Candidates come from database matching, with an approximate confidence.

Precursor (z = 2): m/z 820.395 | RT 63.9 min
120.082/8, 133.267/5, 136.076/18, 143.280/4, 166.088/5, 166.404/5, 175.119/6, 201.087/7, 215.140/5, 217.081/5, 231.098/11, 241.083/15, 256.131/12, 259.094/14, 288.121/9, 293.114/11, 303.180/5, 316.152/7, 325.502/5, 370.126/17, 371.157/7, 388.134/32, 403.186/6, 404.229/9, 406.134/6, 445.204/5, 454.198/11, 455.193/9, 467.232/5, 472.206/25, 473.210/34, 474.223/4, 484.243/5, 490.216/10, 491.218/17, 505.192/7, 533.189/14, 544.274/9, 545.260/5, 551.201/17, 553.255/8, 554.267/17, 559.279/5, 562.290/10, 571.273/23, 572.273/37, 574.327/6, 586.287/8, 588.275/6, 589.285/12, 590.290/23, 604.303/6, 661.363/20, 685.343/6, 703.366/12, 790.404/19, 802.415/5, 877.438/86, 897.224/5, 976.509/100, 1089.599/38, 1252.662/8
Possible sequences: {"EEEYIVSESAVTQR": 0.99}
Calculated mass: 1638.7737 Da
Matched intensity: 54%
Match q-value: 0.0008
Organism: Danio rerio
Precursor neutral mass: 1638.775 Da
Fragment ions:
y9 976.509
y8 877.438
y10 1089.599
b3 388.134
y6 661.363
y7 790.404
immonium Y 136.076
b3-H2O 370.126
b4 551.201
b2-H2O 241.083
b4-H2O 533.189
b2 259.094
a2 231.098
int(EY) 293.114
int(ESA) 288.121
y3 404.229
y11 1252.662
int(VSE) 316.152
y1 175.119
int(VSES) 403.186
y5 574.327
y2 303.180
int(SE) 217.081

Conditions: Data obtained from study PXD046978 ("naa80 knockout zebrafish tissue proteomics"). The sample material stems from Danio rerio. Conditions of this sample: material: gut; genotype: wild type. Proteolytic enzyme: trypsin. Tandem mass spectra were obtained on Orbitrap Exploris 480 by means of HCD fragmentation.